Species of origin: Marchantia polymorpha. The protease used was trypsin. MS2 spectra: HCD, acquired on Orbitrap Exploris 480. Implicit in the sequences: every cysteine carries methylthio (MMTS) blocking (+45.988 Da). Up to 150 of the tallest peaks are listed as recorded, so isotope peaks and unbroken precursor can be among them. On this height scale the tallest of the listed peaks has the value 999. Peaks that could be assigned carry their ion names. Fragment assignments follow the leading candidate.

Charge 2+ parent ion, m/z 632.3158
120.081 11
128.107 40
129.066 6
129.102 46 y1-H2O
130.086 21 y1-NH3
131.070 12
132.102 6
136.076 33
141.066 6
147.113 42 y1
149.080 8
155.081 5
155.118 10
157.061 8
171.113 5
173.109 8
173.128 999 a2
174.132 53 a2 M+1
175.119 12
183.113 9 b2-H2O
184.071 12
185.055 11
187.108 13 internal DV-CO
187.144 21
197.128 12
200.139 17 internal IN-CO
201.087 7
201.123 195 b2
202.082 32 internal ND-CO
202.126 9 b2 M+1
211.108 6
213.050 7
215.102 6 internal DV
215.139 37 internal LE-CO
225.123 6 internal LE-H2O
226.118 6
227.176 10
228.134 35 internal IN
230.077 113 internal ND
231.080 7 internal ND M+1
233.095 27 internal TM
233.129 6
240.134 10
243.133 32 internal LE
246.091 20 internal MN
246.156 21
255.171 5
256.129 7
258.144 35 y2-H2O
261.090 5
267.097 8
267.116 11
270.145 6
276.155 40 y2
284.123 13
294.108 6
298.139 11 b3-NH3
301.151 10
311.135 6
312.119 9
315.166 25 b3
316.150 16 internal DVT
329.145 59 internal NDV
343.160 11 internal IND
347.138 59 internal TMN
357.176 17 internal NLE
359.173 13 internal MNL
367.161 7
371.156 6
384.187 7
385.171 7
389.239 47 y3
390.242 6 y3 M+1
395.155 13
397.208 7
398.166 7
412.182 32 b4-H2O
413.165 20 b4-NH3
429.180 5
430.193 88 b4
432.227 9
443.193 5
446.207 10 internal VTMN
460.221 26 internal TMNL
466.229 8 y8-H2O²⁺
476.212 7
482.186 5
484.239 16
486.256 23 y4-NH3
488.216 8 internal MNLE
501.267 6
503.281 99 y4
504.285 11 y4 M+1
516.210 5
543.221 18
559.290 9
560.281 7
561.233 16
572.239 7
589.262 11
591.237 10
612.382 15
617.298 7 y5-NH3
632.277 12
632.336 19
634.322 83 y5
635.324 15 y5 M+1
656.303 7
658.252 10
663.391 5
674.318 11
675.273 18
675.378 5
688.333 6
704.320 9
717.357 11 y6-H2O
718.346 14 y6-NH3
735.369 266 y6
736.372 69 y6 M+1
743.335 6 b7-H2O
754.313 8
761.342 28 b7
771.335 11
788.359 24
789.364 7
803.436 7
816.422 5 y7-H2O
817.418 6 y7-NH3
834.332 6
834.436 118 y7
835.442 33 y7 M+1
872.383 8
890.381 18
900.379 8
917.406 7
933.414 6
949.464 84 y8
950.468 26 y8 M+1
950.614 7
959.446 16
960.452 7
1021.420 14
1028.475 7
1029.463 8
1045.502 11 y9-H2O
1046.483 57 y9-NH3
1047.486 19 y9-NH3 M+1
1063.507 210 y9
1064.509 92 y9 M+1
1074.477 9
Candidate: SINDVTMNLEK (99%)
Molecular formula: C52H90N14O20S
Bonds covered: 9 of 10
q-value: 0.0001
Precursor neutral mass: 1262.617 Da
Residues the ladder does not order: S1-I2